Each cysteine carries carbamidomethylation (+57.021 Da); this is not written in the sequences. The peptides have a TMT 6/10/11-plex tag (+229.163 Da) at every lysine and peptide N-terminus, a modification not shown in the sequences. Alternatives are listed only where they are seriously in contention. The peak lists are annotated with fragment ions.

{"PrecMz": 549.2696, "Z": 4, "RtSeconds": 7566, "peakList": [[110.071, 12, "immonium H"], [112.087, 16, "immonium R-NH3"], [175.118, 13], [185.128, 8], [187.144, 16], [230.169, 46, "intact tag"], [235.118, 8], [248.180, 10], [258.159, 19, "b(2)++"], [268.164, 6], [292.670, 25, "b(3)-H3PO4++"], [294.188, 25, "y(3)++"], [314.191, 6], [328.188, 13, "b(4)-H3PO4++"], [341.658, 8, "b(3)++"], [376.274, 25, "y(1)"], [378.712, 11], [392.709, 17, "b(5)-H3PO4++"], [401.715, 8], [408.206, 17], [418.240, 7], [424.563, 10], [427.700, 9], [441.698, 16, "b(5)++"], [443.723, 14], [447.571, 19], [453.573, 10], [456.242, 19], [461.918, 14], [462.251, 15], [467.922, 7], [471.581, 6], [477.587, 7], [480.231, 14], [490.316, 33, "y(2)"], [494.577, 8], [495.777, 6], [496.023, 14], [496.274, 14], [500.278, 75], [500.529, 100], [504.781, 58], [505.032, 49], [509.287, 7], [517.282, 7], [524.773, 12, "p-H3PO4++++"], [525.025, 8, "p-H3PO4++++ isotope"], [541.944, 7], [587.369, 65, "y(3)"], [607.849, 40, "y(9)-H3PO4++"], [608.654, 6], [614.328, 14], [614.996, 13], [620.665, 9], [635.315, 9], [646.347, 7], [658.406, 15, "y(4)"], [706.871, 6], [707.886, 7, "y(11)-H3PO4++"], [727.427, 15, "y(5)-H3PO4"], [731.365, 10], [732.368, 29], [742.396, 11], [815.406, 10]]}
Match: ERS[Phospho]AEPRPHS[Phospho]APNK
Conf.: very high
Alternatives: none in contention
PTMs: phosphorylation on S3 and phosphorylation on S10 | Taxon: Chlamydomonas reinhardtii | Observed mass: 2193.049 Da

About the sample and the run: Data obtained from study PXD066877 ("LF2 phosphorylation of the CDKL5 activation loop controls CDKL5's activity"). This one is from Chlamydomonas reinhardtii. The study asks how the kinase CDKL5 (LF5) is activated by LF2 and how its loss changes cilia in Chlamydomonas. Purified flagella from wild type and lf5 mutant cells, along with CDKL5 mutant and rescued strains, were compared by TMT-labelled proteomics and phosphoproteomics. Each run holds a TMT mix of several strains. Sample details: method: TMT 6-plex, Q Exactive Plus. The proteins had been digested by trypsin. Frag. method: HCD.